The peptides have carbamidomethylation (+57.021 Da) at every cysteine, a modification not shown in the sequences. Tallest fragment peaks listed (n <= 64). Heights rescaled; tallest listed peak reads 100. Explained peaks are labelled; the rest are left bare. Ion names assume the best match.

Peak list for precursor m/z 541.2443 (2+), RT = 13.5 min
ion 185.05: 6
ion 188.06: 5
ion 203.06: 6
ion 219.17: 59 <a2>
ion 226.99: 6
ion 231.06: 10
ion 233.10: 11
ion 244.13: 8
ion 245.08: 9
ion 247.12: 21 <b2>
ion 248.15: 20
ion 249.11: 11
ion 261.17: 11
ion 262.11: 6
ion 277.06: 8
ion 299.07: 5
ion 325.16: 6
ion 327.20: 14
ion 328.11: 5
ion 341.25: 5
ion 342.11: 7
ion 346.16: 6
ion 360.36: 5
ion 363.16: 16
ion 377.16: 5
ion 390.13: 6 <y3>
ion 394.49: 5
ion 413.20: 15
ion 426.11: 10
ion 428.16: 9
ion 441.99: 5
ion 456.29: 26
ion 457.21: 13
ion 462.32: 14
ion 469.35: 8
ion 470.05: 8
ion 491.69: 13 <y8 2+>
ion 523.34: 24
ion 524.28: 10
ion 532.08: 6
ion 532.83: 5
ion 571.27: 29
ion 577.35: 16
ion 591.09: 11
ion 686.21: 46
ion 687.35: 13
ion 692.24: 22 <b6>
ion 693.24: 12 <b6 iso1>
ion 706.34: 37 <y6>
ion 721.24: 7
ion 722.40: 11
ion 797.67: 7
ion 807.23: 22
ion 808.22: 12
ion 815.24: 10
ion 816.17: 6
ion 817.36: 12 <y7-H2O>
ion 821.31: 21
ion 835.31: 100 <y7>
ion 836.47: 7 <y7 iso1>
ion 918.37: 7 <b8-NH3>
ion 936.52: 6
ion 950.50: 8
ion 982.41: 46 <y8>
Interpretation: VFEDNSNEK [95%]
Intensity explained: 37%
Backbone bonds with an ion: 4 of 8
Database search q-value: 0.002
Precursor neutral mass: 1080.474 Da
Residues whose order the peaks leave open: D4-S6, N7-K9

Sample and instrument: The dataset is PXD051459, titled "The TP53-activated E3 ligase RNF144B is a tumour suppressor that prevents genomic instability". Sample organism: Mus musculus. The sample: material: oncogene-expressing (E1A, HRas G12V) mouse embryonic fibroblasts; genotype: Rnf144b knockdown (shRNA); medium: DMEM with 10% FBS. The peptides result from digestion with trypsin. Spectra were recorded on Orbitrap Eclipse using HCD fragmentation. Fragment tolerance: 0.5 m/z.